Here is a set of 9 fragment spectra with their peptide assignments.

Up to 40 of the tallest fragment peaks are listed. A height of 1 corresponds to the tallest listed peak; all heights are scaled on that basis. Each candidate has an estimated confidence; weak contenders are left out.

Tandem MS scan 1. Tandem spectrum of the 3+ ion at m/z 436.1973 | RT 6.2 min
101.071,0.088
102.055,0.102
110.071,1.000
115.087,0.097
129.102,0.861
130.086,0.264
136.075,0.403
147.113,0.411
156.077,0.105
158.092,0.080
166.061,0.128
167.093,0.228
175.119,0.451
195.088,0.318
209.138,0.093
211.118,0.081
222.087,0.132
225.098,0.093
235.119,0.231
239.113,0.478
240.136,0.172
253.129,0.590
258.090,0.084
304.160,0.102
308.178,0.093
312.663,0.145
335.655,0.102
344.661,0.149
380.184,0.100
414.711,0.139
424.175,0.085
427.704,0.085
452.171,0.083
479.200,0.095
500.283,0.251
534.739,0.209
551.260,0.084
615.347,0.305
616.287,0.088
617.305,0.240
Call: THPC[Carbamidomethyl]GHPC[Carbamidomethyl]GGVK (very likely)
Mass error: -0.5 ppm | Cleavages seen: 3 of 11 | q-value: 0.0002 | Order not fixed by the main ion series: T1-H2, P3-H6, P7-V11
Assigned peaks: 110.071 immonium H; 129.102 y1-H2O; 130.086 y1-NH3; 147.113 y1; 211.118 a2; 239.113 b2; 452.171 internal HPC[Carbamidomethyl]G; 534.739 y10(2+); 617.305 y6

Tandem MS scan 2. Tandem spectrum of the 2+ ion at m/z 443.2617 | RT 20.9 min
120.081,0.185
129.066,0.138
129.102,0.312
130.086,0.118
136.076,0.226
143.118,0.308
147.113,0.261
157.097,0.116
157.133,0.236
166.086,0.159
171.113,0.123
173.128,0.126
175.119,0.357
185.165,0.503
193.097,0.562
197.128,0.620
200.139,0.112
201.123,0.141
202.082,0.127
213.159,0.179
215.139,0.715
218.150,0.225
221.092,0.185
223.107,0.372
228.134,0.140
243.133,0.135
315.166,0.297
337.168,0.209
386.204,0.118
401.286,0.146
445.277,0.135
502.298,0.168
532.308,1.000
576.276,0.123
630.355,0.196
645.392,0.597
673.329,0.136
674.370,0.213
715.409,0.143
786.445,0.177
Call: VGVQVLDR (very likely)
Mass error: +1.0 ppm | Cleavages seen: 5 of 7 | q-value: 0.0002 | Order not fixed by the main ion series: V5-D7
Assigned peaks: 129.102 a2; 157.097 b2; 175.119 y1; 386.204 y3-NH3; 502.298 y4; 630.355 y5; 786.445 y7

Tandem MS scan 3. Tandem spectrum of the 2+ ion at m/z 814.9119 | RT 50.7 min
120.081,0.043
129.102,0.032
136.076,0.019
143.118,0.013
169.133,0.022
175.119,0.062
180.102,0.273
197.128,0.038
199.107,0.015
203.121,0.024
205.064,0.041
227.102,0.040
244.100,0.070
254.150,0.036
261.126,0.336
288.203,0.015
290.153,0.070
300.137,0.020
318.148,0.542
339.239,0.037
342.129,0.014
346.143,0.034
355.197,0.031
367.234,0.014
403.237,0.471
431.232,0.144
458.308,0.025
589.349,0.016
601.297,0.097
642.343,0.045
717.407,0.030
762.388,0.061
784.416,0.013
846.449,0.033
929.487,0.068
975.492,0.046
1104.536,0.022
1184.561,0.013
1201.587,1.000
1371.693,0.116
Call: MVDPEKPQLGMIDR (very likely)
Mass error: +1.9 ppm | Cleavages seen: 3 of 13 | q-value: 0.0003 | Order not fixed by the main ion series: M1-D3, P4-K6, P7-D13
Assigned peaks: 175.119 y1; 203.121 a2; 318.148 a3; 342.129 internal DPE; 346.143 b3; 355.197 internal PEK; 642.343 y11(2+); 929.487 y8

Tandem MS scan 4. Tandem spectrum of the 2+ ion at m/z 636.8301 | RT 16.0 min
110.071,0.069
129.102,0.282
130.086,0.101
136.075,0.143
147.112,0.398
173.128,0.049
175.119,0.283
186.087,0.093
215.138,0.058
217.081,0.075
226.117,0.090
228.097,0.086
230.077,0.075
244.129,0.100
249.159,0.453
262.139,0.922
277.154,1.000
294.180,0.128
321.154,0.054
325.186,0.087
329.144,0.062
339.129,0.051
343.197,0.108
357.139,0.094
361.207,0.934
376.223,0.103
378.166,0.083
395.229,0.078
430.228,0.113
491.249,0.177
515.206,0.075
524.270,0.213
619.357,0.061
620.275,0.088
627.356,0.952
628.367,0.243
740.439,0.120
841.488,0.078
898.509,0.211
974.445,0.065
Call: ASSEGTIPQVQR (very likely)
Mass error: -1.0 ppm | Cleavages seen: 5 of 11 | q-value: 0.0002 | Order not fixed by the main ion series: A1-E4, P8-Q11
Assigned peaks: 175.119 y1; 228.097 b3-H2O; 325.186 internal PQV; 357.139 b4-H2O; 515.206 b6-H2O; 627.356 y5; 740.439 y6; 841.488 y7; 898.509 y8

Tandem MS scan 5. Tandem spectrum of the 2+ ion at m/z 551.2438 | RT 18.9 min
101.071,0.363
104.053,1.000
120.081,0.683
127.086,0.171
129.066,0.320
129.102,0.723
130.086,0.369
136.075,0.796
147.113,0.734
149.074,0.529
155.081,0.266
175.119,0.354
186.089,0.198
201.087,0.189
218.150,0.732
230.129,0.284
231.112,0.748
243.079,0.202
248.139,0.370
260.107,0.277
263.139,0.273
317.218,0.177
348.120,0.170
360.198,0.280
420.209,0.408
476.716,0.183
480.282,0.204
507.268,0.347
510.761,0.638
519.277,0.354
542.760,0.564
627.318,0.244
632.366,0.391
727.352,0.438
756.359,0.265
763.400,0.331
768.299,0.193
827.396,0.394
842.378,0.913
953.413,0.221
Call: MQDGYFGGAR (near certain)
Mass error: +1.9 ppm | Cleavages seen: 5 of 9 | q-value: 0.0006 | Order not fixed by the main ion series: M1-Q2, G4-Y5, G7-A9
Assigned peaks: 101.071 immonium Q; 104.053 immonium M; 120.081 immonium F; 136.075 immonium Y; 175.119 y1; 186.089 internal GGA; 243.079 b2-NH3; 260.107 b2; 360.198 y4; 476.716 y9-H2O(2+); 507.268 y5; 727.352 y7; 842.378 y8; 953.413 y9-NH3

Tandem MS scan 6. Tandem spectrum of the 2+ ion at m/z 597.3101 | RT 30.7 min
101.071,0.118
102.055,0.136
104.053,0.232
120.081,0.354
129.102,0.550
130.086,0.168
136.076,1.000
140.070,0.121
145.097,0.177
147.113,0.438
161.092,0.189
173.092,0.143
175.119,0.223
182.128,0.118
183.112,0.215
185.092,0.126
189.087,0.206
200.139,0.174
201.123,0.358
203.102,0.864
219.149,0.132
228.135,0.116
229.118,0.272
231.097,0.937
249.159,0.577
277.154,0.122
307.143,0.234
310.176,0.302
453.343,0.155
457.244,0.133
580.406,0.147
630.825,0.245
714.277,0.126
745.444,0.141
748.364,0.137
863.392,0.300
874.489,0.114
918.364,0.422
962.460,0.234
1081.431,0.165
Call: TSMETALALEK (very likely)
Mass error: +3.9 ppm | Cleavages seen: 4 of 10 | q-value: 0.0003 | Order not fixed by the main ion series: T1-S2, T5-E10
Assigned peaks: 102.055 immonium E; 104.053 immonium M; 129.102 y1-H2O; 130.086 y1-NH3; 147.113 y1; 161.092 a2; 189.087 b2; 745.444 y7; 874.489 y8

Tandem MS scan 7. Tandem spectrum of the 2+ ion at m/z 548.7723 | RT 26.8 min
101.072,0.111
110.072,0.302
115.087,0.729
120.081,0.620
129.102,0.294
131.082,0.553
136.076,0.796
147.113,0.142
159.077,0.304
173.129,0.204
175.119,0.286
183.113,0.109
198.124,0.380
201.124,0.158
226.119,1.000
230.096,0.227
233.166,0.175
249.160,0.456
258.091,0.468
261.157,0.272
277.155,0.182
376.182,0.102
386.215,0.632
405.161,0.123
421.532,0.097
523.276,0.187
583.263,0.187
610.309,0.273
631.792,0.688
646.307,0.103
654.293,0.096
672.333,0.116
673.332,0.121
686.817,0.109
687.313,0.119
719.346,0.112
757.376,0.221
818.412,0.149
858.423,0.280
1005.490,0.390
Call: VTELFMDNK (very likely)
Mass error: +2.7 ppm | Cleavages seen: 5 of 8 | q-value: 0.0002 | Order not fixed by the main ion series: V1-T2, E3-L4, F5-M6
Assigned peaks: 120.081 immonium F; 129.102 y1-H2O; 147.113 y1; 173.129 a2; 183.113 b2-H2O; 201.124 b2; 261.157 y2; 376.182 y3; 654.293 y5

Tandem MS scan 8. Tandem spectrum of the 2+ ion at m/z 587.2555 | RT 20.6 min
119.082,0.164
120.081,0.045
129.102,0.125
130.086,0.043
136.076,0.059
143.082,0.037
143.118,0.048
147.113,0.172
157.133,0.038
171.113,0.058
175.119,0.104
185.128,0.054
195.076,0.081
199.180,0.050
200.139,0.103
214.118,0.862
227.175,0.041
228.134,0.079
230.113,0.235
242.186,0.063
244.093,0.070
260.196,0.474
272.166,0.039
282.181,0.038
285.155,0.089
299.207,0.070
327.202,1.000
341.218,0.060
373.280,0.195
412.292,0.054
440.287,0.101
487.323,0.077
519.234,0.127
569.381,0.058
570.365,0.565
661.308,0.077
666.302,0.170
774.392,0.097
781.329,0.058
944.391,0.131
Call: TQYDFPSC[Carbamidomethyl]R (near certain)
Mass error: +3.7 ppm | Cleavages seen: 5 of 8 | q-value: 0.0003 | Order not fixed by the main ion series: T1-Q2, P6-C8
Assigned peaks: 120.081 immonium F; 136.076 immonium Y; 175.119 y1; 230.113 b2; 519.234 y4; 666.302 y5; 781.329 y6; 944.391 y7

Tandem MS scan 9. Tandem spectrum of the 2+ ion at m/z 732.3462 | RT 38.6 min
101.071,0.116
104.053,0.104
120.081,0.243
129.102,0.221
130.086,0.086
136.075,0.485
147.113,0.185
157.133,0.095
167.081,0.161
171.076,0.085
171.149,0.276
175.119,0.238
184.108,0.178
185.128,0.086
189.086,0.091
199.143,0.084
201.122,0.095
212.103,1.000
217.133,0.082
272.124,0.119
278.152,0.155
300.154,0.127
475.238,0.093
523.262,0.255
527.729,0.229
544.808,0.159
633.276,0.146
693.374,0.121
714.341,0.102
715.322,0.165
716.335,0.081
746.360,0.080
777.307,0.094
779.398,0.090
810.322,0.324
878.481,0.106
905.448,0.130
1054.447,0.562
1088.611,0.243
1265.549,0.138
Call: VVPNPFSESGGDMK (very likely)
Mass error: +1.1 ppm | Cleavages seen: 5 of 13 | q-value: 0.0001 | Order not fixed by the main ion series: P3-N4, P5-F6, S7-D12
Assigned peaks: 104.053 immonium M; 120.081 immonium F; 129.102 y1-H2O; 130.086 y1-NH3; 147.113 y1; 171.149 a2; 199.143 b2; 278.152 y2; 527.729 y10(2+); 633.276 y12(2+); 810.322 y8; 1054.447 y10; 1265.549 y12

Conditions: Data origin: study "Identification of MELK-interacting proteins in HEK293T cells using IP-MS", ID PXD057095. This sample is of Homo sapiens origin. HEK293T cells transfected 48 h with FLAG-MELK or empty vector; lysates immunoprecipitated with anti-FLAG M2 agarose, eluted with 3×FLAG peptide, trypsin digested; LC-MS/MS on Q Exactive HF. Recorded for this sample: strain: HEK293T; material: cell lysate; extract: anti-FLAG immunoprecipitate, 3×FLAG peptide eluate; time: 48 h after transfection. The peptides result from digestion with trypsin. For these measurements the instrument was Q Exactive HF and fragmentation was done by HCD.